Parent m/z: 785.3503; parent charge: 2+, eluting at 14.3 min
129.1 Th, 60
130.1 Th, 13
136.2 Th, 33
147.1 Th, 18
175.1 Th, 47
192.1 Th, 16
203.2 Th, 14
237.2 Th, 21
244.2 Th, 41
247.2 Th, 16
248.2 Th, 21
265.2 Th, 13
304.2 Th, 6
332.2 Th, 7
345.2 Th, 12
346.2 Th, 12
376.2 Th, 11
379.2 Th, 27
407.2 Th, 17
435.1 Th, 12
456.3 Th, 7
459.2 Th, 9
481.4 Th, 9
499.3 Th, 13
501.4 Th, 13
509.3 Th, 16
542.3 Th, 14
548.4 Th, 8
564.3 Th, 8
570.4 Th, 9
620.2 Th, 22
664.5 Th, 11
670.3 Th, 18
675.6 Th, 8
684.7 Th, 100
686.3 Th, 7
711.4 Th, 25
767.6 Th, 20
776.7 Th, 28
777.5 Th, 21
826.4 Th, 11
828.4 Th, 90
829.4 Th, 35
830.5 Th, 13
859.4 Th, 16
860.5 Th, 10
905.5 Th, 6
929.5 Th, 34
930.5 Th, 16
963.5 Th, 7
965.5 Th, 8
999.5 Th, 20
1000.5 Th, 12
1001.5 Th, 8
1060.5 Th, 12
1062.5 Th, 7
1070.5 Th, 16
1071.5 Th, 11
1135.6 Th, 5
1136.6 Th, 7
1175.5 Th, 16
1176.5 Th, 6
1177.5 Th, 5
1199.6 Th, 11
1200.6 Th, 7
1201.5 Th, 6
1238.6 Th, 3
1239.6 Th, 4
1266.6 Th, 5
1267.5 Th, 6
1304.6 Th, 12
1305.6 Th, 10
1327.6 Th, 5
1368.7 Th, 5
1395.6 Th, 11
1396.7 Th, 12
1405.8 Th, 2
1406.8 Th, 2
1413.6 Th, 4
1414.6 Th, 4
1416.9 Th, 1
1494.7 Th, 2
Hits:
1. SDEQQRDYLMER (0.99)
Elemental formula: C63H100N20O25S | Theoretical neutral mass: 1568.6889 Da | Explained intensity: 29% | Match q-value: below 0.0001 | Taxon: Mus musculus | Residues the ladder does not order: S1-D2, Q4-R6
What each peak is: 136.2 [immonium Y], 175.1 [y1 or a2], 203.2 [b2], 332.2 [b3], 435.1 [y3], 548.4 [y4], 570.4 [b5-H2O], 620.2 [y9 2+], 684.7 [y10 2+], 711.4 [y5], 776.7 [p-H2O 2+], 826.4 [y6], 859.4 [b7], 860.5 [b7 isotope], 965.5 [y7-NH3], 1135.6 [b9], 1266.6 [b10], 1395.6 [b11]

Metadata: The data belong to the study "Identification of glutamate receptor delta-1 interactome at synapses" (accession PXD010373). Source organism: Mus musculus. The study maps proteins that bind the glutamate receptor delta-1 (GluD1) at developing synapses, to explain how it organises inhibitory synapses. GluD1 was immunoprecipitated from synaptic membrane fractions of postnatal day 15 mouse brains in three independent replicates, each compared with a control pull-down using total rabbit IgG. Recorded for this sample: strain: Swiss; material: brain synaptic membrane fraction; time: postnatal day 15; extract: immunoprecipitation, on-bead tryptic digest. Cleavage enzyme: trypsin. Instrument and fragmentation method: Orbitrap Fusion Lumos, HCD. Expect fragment mass errors of up to 0.5 m/z.